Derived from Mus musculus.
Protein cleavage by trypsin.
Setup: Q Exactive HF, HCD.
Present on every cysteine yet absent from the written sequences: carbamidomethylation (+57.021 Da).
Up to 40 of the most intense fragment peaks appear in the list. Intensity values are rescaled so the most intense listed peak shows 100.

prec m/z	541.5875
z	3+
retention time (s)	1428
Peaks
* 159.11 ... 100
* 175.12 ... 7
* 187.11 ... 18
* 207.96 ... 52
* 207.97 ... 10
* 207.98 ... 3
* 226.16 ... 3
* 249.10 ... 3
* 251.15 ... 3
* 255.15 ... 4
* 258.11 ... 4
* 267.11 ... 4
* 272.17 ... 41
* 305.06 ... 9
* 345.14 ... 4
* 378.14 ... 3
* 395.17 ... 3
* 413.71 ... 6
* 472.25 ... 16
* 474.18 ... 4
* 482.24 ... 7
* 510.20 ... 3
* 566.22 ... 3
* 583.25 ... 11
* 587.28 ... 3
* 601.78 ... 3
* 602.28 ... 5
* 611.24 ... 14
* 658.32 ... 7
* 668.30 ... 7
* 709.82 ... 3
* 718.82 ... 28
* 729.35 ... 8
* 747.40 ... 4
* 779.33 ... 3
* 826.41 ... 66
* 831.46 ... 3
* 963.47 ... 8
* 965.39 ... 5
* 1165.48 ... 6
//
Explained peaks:
- 175.12: y1
- 272.17: y2
- 472.25: y4
- 587.28: y5
- 658.32: y6
- 729.35: y7
- 826.41: y8
- 413.71: y8++
- 963.47: y9
- 482.24: y9++
- 668.30: y12++
- 718.82: y13++
- 187.11: b2
- 255.15: y2-NH3
- 601.78: y11-H2O++
- 602.28: y11-NH3++
- 709.82: y13-H2O++
- 779.33: b7-H2O
- 159.11: a2
- 249.10: internal EH-H2O
- 258.11: internal QE
- 267.11: internal EH
- 345.14: internal TDQ
- 395.17: internal QEH
- 474.18: internal TDQE
- 510.20: internal DQEH
Likeliest peptide: SVTDQEHPAADAEPR
Confidence in the match: 99%
Modified residues: none; Formula: C66H103N21O27; Mass error: +4.6 ppm; Matched intensity: 74%; Cleavages seen: 10 of 14; Protein: Delta and Notch-like epidermal growth factor-related receptor (Dner, Q8JZM4); Position in protein: 63-77; Organism: Mus musculus; Order not shown by the fragments: S1-V2, D4-E6, A12-E13